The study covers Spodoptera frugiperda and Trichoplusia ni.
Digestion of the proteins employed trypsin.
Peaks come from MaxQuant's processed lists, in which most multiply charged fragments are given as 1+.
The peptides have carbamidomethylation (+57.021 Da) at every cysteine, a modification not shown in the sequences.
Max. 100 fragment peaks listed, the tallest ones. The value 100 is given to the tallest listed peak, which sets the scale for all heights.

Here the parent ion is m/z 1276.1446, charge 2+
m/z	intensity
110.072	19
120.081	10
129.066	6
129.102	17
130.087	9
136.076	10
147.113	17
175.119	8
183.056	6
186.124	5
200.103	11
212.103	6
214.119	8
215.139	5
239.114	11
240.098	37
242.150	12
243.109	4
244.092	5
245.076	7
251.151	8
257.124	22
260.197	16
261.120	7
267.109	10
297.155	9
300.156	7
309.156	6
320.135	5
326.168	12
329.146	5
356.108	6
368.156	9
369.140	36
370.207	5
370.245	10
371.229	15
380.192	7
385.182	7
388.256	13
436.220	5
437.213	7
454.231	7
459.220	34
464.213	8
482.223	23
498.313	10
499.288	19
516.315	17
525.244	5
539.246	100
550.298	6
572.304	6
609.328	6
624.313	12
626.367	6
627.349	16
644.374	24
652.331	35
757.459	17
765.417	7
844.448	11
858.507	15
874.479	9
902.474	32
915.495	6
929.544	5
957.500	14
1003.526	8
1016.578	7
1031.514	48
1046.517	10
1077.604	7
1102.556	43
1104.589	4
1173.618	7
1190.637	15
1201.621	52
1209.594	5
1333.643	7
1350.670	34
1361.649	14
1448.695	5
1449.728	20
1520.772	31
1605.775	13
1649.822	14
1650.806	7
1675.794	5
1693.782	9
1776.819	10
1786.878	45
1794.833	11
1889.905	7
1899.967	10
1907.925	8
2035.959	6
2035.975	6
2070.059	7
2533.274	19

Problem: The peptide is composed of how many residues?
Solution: Number of residues: 23.

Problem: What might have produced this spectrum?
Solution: [-17.0265]-QQELGLLHEAVCSSSATLQQQLK
Estimated probability: 99%

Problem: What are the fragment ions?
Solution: 110.072 immonium H, 129.102 y1-H2O, 130.087 y1-NH3, 147.113 y1, 212.103 a2, 215.139 int. TL, 239.114 int. HE-CO, 240.098 b2, 242.150 int. LQ, 251.151 int. LH, 257.124 int. QQ, 260.197 y2, 267.109 int. HE, 300.156 int. ELG, 369.140 b3, 370.207 int. LQQ, 370.245 y3-H2O, 371.229 y3-NH3, 380.192 int. LHE, 385.182 int. QQQ, 388.256 y3, 437.213 int. HEAV, 454.231 a4, 464.213 b4-H2O, 482.223 b4, 499.288 y4-NH3, 516.315 y4, 539.246 b5, 627.349 y5-NH3, 644.374 y5, 652.331 b6, 757.459 y6, 765.417 b7, 858.507 y7, 874.479 a8, 902.474 b8, 929.544 y8, 1003.526 a9, 1016.578 y9, 1031.514 b9, 1102.556 b10, 1173.618 y11-NH3, 1190.637 y11, 1201.621 b11, 1333.643 y12-NH3, 1350.670 y12, 1361.649 b12, 1448.695 b13, 1449.728 y13, 1520.772 y14, 1649.822 y15, 1675.794 b16-H2O, 1693.782 b16, 1776.819 b17-H2O, 1786.878 y16, 1794.833 b17, 1889.905 b18-H2O, 1899.967 y17, 1907.925 b18, 2035.975 b19, 2070.059 y19

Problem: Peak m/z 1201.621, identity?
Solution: At m/z 1201.621 the ion is b11, which denotes the first 11 residues (QQELGLLHEAV), charge 1+.

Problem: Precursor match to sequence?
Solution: A theoretical m/z of 1276.1447 puts the error at -0.1 ppm.

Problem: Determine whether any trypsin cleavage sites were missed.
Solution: No site was missed.

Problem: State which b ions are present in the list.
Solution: b2, b3, b4, b5, b6, b7, b8, b9, b10, b11, b12, b13, b16, b17, b18 and b19.